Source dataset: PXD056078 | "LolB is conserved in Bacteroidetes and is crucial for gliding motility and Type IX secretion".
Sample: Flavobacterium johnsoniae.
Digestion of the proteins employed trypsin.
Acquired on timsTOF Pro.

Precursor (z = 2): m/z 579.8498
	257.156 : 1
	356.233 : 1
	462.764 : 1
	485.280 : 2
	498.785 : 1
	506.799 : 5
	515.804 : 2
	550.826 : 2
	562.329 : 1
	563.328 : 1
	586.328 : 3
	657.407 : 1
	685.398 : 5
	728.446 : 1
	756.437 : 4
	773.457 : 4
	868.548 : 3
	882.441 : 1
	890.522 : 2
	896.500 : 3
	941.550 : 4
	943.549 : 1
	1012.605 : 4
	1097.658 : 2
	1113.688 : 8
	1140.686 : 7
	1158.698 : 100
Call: RINTTVAK[Carbamidomethyl]AK
Conf.: strong
Not ruled out: none close
Molecular formula: C49H91N17O15
Theoretical neutral mass: 1157.6881 Da
Error: -2.6 ppm
Share of listed intensity explained: 75%
Cleavages seen: 6 of 9
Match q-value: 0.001
Protein match: Large ribosomal subunit protein bL17 (rplQ, A5FN14)
Location: 33-42
Species: Flavobacterium johnsoniae
Measured neutral mass: 1157.685 Da
Peak assignments:
	257.156 : 1 (none)
	356.233 : 1 (none)
	462.764 : 1 (b8-NH3^2)
	485.280 : 2 (b4)
	498.785 : 1 (none)
	506.799 : 5 (b9^2)
	515.804 : 2 (none)
	550.826 : 2 (none)
	562.329 : 1 (none)
	563.328 : 1 (none)
	586.328 : 3 (b5)
	657.407 : 1 (a6)
	685.398 : 5 (b6)
	728.446 : 1 (none)
	756.437 : 4 (b7)
	773.457 : 4 (none)
	868.548 : 3 (none)
	882.441 : 1 (none)
	890.522 : 2 (none)
	896.500 : 3 (none)
	941.550 : 4 (b8)
	943.549 : 1 (none)
	1012.605 : 4 (b9)
	1097.658 : 2 (none)
	1113.688 : 8 (none)
	1140.686 : 7 (none)
	1158.698 : 100 (p)